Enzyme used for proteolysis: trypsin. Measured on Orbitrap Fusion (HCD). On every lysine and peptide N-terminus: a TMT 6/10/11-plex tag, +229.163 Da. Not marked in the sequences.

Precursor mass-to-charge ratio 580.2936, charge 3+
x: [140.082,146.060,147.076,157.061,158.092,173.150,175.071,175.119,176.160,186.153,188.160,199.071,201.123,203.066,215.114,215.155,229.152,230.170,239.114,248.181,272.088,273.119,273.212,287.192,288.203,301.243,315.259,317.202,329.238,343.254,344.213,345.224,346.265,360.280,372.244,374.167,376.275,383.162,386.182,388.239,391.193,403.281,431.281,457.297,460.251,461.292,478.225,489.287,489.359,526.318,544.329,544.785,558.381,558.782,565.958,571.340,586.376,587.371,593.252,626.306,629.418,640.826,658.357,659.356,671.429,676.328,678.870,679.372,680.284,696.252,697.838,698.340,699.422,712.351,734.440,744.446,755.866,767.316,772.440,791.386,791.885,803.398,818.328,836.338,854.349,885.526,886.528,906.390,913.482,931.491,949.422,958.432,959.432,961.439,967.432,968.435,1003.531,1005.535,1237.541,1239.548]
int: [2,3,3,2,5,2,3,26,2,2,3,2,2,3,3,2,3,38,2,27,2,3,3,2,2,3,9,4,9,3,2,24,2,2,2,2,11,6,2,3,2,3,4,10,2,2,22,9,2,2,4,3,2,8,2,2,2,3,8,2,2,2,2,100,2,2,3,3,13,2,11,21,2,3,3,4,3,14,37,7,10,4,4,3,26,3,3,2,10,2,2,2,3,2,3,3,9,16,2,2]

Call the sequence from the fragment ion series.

The precursor sits at m/z 580.2936 with charge 3+, so the neutral mass is 1737.859 Da.

y fragments, read from the C-terminus, starting with one water and one proton (19.018):
y1 175.119: +156.101 = R
y3 391.193: +216.074 = perhaps C + L/I, or D + T, or E + S (order unknown)
y4 478.225: +87.032 = S
y5 593.252: +115.027 = D
y6 680.284: +87.032 = S
y7 767.316: +87.032 = S
y8 854.349: +87.033 = S
y9 967.432: +113.083 = L/I
Beyond the last y ion, up to the whole peptide (MH+): 771.43 = a stretch that the mass alone does not identify

Start at 1.007 (a proton) and follow the b series from the N-terminus:
b1 329.238: +328.231 = V with the terminal +229.16
b2 457.297: +128.059 = Q
b3 544.329: +87.032 = S
b4 659.356: +115.027 = D
b5 772.440: +113.084 = L/I
b6 885.526: +113.086 = L/I

What the steps support is VQSDLLSSSDS<gap 216.074>R; they leave the rest open. I and L are not distinguished.

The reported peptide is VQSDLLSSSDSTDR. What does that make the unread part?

216.074 = TD (calculated 216.075)
Calculated mass 1737.858 Da; observed 1737.859 Da.

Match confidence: firm
Explained peaks:
y1	175.119
y3	391.193
y4	478.225
y5	593.252
y6	680.284
y7	767.316
y8	854.349
y9	967.432
b1	329.238
b2	457.297
b3	544.329
b4	659.356
b5	772.440
b6	885.526
y1-NH3	158.092
y2-NH3	273.119
y3-NH3	374.167
y8-H2O	836.338
y9-H2O	949.422
b3-H2O	526.318
a1	301.243
a5	744.446
int. SS-CO	147.076
int. SS-H2O	157.061
int. SS	175.071
int. LS	201.123
int. SD	203.066
intact tag	230.170
y9 isotope	968.435